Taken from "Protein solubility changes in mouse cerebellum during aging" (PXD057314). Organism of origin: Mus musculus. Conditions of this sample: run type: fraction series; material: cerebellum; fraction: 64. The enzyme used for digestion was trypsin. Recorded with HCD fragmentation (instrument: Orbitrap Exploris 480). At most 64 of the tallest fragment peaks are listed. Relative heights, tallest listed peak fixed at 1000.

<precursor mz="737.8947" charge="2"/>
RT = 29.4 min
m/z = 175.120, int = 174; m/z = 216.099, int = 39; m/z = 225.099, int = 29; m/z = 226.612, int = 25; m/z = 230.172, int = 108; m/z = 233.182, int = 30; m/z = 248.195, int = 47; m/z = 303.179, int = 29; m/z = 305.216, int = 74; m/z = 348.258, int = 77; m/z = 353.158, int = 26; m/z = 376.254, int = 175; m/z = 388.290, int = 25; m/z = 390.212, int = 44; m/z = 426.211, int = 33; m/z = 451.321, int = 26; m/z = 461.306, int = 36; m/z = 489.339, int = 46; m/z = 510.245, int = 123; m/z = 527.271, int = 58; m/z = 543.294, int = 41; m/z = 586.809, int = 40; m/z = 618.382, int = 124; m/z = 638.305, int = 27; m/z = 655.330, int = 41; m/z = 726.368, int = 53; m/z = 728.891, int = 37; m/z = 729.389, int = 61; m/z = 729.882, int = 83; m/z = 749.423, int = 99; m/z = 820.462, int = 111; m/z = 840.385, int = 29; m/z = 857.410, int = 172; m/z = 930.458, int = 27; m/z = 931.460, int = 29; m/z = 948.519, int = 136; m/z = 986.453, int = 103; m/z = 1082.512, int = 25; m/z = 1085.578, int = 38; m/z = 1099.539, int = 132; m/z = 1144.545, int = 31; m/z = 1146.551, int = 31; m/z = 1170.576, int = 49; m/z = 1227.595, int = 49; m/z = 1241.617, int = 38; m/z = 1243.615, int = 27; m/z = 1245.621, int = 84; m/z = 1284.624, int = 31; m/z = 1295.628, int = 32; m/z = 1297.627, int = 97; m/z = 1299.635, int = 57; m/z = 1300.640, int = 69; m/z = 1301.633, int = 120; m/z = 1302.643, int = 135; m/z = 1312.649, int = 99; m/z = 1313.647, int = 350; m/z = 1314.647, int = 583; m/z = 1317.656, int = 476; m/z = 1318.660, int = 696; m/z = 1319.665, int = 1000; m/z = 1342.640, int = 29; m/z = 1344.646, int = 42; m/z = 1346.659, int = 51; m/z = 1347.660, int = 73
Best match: [TMTpro]-ALEMAQHSQR
Est. probability: 99%
Not ruled out: n/a
Modifications: a TMTpro tag on the N-terminus; Molecular formula: C55[13C]7H104N18[15N]2O19S; Theoretical neutral mass: 1473.7683 Da; Precursor mass error: +4.4 ppm; Matched intensity: 30%; Bond coverage: 9 of 9; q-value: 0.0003; Source protein: Serine/threonine-protein kinase BRSK1 (Brsk1, Q5RJI5); Taxon: Mus musculus; Neutral mass: 1473.775 Da; Order taken from the database: none
Ions assigned: 376.254 = b1, 175.120 = y1, 857.410 = y7, 948.519 = b6, 1099.539 = y9, 618.382 = b3, 510.245 = y4-NH3, 820.462 = b5, 986.453 = y8, 749.423 = b4, 348.258 = a1, 305.216 = tag ion, 729.389 = parent-NH3(2+), 527.271 = y4, 726.368 = y6, 489.339 = b2, 390.212 = y3, 543.294 = b7(2+), 655.330 = y5, 586.809 = b8(2+), 1085.578 = b7, 728.891 = parent-H2O(2+), 303.179 = y2, 840.385 = y7-NH3, 638.305 = y5-NH3, 353.158 = internal QHS, 1082.512 = y9-NH3